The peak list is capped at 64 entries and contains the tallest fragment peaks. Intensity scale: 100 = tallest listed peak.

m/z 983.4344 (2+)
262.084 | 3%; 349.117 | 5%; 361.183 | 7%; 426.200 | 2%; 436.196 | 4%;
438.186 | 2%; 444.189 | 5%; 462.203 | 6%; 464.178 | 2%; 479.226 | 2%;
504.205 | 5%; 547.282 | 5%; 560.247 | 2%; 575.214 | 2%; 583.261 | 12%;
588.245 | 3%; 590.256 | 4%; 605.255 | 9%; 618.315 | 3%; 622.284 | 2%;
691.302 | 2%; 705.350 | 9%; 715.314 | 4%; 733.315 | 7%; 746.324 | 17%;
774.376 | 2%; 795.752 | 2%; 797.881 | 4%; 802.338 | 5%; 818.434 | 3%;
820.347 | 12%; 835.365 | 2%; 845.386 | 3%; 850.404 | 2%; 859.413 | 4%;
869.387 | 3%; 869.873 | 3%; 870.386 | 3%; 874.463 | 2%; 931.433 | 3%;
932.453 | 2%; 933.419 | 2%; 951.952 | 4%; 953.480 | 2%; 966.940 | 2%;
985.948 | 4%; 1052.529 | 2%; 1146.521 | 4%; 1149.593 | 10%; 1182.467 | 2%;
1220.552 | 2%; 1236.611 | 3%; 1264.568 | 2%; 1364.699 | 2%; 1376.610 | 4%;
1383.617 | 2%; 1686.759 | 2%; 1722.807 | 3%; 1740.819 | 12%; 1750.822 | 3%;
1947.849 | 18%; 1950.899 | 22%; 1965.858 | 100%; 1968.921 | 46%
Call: M[+15.9949]NSLQTEDTAIYFC[+57.0215]TR, 0.99
Modified residues: oxidation on M1 and carbamidomethylation on C14; Molecular formula: C82H128N22O30S2; Calculated mass: 1964.8608 Da; Precursor error: -3.3 ppm; Explained intensity: 45%; Bond coverage: 10 of 15; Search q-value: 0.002; Observed mass: 1964.854 Da; Residues the ladder does not order: M1-N2, D8-A10, C14-R16
Assignments:
y(3)	436.196
y(4)	583.261
y(5)	746.324
y(6)	859.413
y(9)	1146.521
y(11)	1376.610
b(2)	262.084
b(3)	349.117
b(4)	462.203
b(5)	590.256
b(6)	691.302
b(7)	820.347
b(11)	1220.552
b(12)	1383.617
y(14)-H2O	1686.759
b(4)-H2O	444.189
b(7)-H2O	802.338
precursor	1965.858

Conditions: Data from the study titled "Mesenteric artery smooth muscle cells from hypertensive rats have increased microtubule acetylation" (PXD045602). The sample derives from Rattus norvegicus. The sample: material: mesenteric artery; extract: anti-acetylated tubulin immunoprecipitation, trypsin and Glu-C digest. The peptides result from digestion with trypsin. Data were collected on timsTOF Pro. Fragment m/z values are singly charged equivalents where a charge could be assigned, and as recorded otherwise.